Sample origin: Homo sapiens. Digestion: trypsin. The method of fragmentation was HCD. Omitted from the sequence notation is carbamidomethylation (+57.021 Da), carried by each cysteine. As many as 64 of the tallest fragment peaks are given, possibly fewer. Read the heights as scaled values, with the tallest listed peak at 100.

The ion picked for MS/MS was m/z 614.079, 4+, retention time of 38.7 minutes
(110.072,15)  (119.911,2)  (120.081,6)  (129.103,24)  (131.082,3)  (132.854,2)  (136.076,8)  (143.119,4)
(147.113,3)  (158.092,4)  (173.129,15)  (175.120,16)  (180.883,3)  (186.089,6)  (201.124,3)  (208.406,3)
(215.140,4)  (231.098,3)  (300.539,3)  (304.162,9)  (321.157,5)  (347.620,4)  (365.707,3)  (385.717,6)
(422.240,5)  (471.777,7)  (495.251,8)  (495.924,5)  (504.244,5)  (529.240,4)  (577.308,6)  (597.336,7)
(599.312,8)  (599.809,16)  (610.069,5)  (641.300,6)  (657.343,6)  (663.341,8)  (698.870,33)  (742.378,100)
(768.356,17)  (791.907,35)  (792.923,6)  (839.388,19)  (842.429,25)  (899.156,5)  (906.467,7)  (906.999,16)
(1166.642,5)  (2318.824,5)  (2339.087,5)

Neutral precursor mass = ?
2452.287 Da, obtained as 4 × (m/z − 1.00728).

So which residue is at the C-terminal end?
Arginine, i.e. R.

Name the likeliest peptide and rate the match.
[Gln->pyro-Glu]-QGTKMKLTVSAQGIRMVHAEER
Confidence in the match: near certain
Lower-ranked matches: nothing close

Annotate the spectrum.
110.072 (imm. H), 158.092 (y1-NH3), 173.129 (int TV-CO), 175.120 (y1), 186.089 (int QG), 201.124 (int TV), 215.140 (int LT), 304.162 (y2), 321.157 (y5^2), 385.717 (b7^2), 495.251 (y13^3), 504.244 (y4), 529.240 (b5), 599.312 (y10^2), 641.300 (y5), 657.343 (b6), 663.341 (y11^2), 698.870 (y12^2), 742.378 (y13^2), 791.907 (y14^2), 842.429 (y15^2), 906.999 (b17^2)

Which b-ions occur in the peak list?
b5, b6, b7 and b17.

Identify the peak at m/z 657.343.
You are looking at b6 at m/z 657.343, which corresponds to the first 6 residues (QGTKMK), charge 1+.

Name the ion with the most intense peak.
The ion observed at m/z 742.378 is y13^2. It represents the last 13 residues (SAQGIRMVHAEER), charge 2+.